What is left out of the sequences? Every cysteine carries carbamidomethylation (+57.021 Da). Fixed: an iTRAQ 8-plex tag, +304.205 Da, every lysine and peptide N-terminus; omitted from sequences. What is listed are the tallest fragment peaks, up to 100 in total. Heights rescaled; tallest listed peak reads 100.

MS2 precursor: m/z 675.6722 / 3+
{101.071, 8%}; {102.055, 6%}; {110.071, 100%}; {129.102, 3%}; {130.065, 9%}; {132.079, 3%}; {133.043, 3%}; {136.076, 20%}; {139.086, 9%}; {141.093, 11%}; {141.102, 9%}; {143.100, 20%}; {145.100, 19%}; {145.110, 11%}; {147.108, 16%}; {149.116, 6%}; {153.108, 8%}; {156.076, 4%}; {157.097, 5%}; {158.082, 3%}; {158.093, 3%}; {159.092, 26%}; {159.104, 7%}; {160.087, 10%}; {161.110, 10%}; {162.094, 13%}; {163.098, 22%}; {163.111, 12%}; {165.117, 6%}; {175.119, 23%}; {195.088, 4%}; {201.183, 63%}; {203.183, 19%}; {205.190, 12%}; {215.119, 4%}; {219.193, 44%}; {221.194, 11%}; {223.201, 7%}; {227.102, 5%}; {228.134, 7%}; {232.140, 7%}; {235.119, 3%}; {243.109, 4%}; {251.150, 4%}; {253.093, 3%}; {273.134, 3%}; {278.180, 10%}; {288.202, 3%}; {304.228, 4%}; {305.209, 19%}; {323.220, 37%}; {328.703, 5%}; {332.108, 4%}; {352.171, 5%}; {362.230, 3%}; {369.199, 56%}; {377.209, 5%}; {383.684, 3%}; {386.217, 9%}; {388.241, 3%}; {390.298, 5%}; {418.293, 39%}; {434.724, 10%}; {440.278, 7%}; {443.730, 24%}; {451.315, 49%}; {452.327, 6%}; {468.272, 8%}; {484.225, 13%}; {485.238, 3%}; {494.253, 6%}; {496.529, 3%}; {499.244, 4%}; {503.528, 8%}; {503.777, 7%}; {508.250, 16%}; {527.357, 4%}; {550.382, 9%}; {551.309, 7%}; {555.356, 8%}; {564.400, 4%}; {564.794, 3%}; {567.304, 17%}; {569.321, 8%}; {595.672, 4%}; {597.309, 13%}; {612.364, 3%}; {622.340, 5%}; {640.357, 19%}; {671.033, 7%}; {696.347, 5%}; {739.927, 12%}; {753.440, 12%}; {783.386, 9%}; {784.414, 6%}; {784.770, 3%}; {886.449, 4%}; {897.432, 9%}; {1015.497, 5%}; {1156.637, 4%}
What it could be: {"LHTDDELNWLDHGR": 0.99}
PTMs: only the fixed ones
Chemical formula: C81[13C]7H133N26[15N]O28
Calculated monoisotopic mass: 2024.0019 Da
Precursor error: -3.5 ppm
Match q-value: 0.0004
Species: Homo sapiens
Peak identities:
y1 +R	175.12
y2 +G	232.14
y3 +H	369.20
y4 +D	484.23
y5 +L	597.31
y6 +W	783.39
y7 +N	897.43
b1 +L	418.29
b2 +H	555.36
b2^2	278.18
b3^2 +T	328.70
b4^2 +D	386.22
b5 +D	886.45
b5^2	443.73
b6 +E	1015.50
b6^2	508.25
b7^2 +L	564.79
y1-NH3	158.09
y3-NH3	352.17
y6-NH3^2	383.68
b4-H2O^2	377.21
b5-H2O^2	434.72
b6-H2O^2	499.24
a1	390.30
a2	527.36
internal-TDD	332.11
immonium E	102.06
immonium H	110.07
immonium W	159.09
intact tag	305.21

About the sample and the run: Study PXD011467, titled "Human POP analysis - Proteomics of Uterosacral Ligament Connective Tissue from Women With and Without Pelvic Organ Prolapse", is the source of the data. organism=Homo sapiens. Sample details: material: uterosacral ligament connective tissue. Proteolysis was carried out with trypsin. Recorded on Q Exactive.